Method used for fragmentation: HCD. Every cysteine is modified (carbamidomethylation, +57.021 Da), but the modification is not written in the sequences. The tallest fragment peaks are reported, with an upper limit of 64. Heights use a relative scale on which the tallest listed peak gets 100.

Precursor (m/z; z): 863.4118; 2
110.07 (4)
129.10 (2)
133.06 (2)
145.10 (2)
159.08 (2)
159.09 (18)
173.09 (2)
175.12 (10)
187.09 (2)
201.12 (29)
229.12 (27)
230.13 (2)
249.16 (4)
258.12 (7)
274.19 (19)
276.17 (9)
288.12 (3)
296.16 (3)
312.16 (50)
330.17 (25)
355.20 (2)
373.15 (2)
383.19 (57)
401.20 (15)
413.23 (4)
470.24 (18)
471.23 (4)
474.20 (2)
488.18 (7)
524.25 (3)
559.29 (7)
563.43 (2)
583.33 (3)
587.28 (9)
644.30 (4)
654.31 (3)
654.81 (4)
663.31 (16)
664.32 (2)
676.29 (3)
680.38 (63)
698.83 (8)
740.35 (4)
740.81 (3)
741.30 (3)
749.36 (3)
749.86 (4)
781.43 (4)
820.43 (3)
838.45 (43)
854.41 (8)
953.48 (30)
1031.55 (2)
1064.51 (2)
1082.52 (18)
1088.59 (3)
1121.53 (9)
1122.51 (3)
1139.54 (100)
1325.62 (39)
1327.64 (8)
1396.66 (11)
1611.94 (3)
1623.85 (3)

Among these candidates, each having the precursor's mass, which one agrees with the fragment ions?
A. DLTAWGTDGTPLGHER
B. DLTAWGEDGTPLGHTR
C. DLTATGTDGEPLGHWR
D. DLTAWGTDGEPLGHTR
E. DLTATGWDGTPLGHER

B, that is, DLTAWGEDGTPLGHTR. Totals of matched b and y ions: 13 for A, 21 for B, 9 for C, 18 for D and 9 for E.

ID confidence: very high
Explained peaks:
1139.54 → y11+
680.38 → y6+
383.19 → b4-H2O+
312.16 → b3-H2O+
838.45 → y8+
1325.62 → y12+
953.48 → y9+
201.12 → a2+
229.12 → b2+
330.17 → b3+
470.24 → y4+
159.09 → imm. W
1082.52 → y10+
663.31 → y12++
401.20 → b4+
1396.66 → y13+
175.12 → y1+
276.17 → y2+
1121.53 → y11-H2O+
587.28 → b5+
854.41 → prec-H2O++
698.83 → y13++
488.18 → internal-WGED
258.12 → internal-AW
644.30 → b6+
749.86 → y14++ isotope
654.81 → y12-NH3++
413.23 → y3+
781.43 → y7+
110.07 → imm. H
740.35 → y14-H2O++
749.36 → y14++
654.31 → y12-H2O++
583.33 → y5+
1122.51 → y11-NH3+
1064.51 → y10-H2O+
373.15 → internal-WGE
173.09 → internal-TA
230.13 → internal-AW-CO
145.10 → internal-TA-CO